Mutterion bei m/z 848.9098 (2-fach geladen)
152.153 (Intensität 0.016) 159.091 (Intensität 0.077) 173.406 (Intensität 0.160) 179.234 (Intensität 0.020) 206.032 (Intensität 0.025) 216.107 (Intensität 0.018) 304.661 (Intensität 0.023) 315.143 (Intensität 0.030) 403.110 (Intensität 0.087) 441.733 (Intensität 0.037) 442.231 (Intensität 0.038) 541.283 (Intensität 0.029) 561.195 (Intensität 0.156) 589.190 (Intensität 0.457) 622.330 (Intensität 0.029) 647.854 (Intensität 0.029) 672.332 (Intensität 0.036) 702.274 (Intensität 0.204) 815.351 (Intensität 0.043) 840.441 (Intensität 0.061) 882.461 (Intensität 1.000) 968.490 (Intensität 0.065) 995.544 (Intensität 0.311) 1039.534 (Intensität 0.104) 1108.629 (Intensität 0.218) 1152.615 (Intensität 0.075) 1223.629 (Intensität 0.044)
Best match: C(+39.99)MAGWLLPLMGHATR, doubtful
Neutral mass: 1695.805 Da
Ion assignments: 159.091 (W immonium), 315.143 (internal AGW), 403.110 (b4), 441.733 (y8^2), 442.231 (y8^2 M+1), 541.283 (y5), 561.195 (a5), 589.190 (b5), 647.854 (y11^2), 702.274 (b6), 815.351 (b7), 882.461 (y8), 995.544 (y9), 1108.629 (y10)

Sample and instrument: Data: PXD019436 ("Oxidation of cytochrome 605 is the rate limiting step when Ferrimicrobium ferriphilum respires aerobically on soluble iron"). The biological material was derived from Ferrimicrobium acidiphilum DSM 19497. The sample: strain: DSM 19497; material: cells. Peptides were generated by digestion with trypsin. Recorded with HCD fragmentation (instrument: Orbitrap Fusion).